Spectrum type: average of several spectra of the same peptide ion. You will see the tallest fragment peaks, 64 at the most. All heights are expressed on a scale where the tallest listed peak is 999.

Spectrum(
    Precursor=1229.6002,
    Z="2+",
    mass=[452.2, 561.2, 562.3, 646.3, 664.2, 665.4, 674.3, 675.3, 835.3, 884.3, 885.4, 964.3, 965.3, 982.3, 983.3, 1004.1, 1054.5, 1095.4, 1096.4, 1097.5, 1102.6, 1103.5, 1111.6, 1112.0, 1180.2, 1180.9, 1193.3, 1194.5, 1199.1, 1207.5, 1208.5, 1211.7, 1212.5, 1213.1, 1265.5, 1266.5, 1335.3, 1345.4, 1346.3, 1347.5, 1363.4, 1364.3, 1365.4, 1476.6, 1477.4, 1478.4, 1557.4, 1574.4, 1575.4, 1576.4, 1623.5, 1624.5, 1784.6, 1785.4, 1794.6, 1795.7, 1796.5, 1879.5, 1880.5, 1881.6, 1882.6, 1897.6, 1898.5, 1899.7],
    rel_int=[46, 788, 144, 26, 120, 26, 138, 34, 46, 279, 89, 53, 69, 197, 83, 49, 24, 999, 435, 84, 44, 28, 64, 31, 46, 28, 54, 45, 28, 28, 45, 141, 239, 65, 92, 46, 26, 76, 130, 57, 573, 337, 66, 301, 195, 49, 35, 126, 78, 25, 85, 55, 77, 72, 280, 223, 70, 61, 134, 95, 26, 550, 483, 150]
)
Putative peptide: VHNTPDGNFPNGIPNPLLPEC(+57.02)R
Confidence in the match: high
Runners-up: none in contention
PTMs: carbamidomethylation on C21; Chemical formula: C107H164N32O33S; Explained intensity: 84%; Residues whose order the peaks leave open: P5-D6, G7-N8, P10-N11, P14-N15, P16-L17, P19-R22
Fragment assignments:
m/z 561.2: y4
m/z 674.3: y5
m/z 884.3: y7
m/z 1095.4: y9
m/z 1208.5: y10
m/z 1265.5: y11
m/z 1476.6: y13
m/z 1623.5: y14
m/z 1794.6: y16
m/z 1004.1: y18++
m/z 1054.5: y19++
m/z 1111.6: y20++
m/z 1180.2: y21++
m/z 452.2: b4
m/z 664.2: b6
m/z 835.3: b8
m/z 982.3: b9
m/z 1193.3: b11
m/z 1363.4: b13
m/z 1574.4: b15
m/z 1784.6: b17
m/z 1897.6: b18
m/z 646.3: b6-H2O
m/z 964.3: b9-H2O
m/z 965.3: b9-NH3
m/z 1345.4: b13-H2O
m/z 1346.3: b13-NH3
m/z 562.3: y4 M+1
m/z 675.3: y5 M+1
m/z 885.4: y7 M+1
m/z 983.3: b9 M+1
m/z 1096.4: y9 M+1
m/z 1194.5: b11 M+1
m/z 1266.5: y11 M+1
m/z 1347.5: b13-NH3 M+1
m/z 1364.3: b13 M+1
m/z 1477.4: y13 M+1
m/z 1575.4: b15 M+1
m/z 1624.5: y14 M+1
m/z 1785.4: b17 M+1
m/z 1795.7: y16 M+1
m/z 1898.5: b18 M+1

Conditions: Material from Escherichia coli was analysed. Fragmented using CID. MS2 resolution: low (0.5 m/z tolerance).